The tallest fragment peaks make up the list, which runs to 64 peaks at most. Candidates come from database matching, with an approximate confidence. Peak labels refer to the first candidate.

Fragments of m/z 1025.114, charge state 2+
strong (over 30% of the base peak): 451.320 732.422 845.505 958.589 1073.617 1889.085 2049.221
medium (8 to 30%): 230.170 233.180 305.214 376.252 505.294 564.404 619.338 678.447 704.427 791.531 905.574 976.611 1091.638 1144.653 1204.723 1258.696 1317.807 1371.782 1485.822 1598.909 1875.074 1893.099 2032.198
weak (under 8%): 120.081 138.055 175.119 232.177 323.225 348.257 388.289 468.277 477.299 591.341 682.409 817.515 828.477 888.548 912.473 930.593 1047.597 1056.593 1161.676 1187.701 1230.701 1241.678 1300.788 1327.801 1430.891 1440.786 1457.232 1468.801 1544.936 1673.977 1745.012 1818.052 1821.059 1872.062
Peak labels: 451.320 (y1 +K[TMTpro]); 564.404 (y2 +I); 678.447 (y3 +N); 791.531 (y4 +L); 905.574 (y5 +N); 976.611 (y6 +A); 1091.638 (y7 +D); 1204.723 (y8 +L); 1317.807 (y9 +L); 1430.891 (y10 +L); 1544.936 (y11 +N); 1673.977 (y12 +E); 376.252 (b1 +[TMTpro]-A); 505.294 (b2 +E); 619.338 (b3 +N); 732.422 (b4 +L); 845.505 (b5 +L); 958.589 (b6 +L); 1073.617 (b7 +D); 1144.653 (b8 +A); 1258.696 (b9 +N); 1371.782 (b10 +L); 1485.822 (b11 +N); 1598.909 (b12 +I); 888.548 (y5-17); 1187.701 (y8-17); 1300.788 (y9-17); 828.477 (b5-17); 1056.593 (b7-17); 1241.678 (b9-17); 1468.801 (b11-17); 348.257 (a1); 477.299 (a2); 591.341 (a3); 704.427 (a4); 817.515 (a5); 930.593 (a6); 1230.701 (a9); 2049.221 (parent); 305.214 (whole tag)
First choice: [TMTpro]-AENLLLDANLNIK[TMTpro]
Confidence in the match: secure
Cleavages seen: 12 of 12
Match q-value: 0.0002
Measured neutral mass: 2048.213 Da

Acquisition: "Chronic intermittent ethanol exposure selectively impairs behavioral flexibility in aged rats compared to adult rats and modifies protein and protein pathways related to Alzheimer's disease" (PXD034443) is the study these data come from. Sampled organism(s): Rattus norvegicus. The peptides come from proteins digested with trypsin. Source instrument: Q Exactive HF.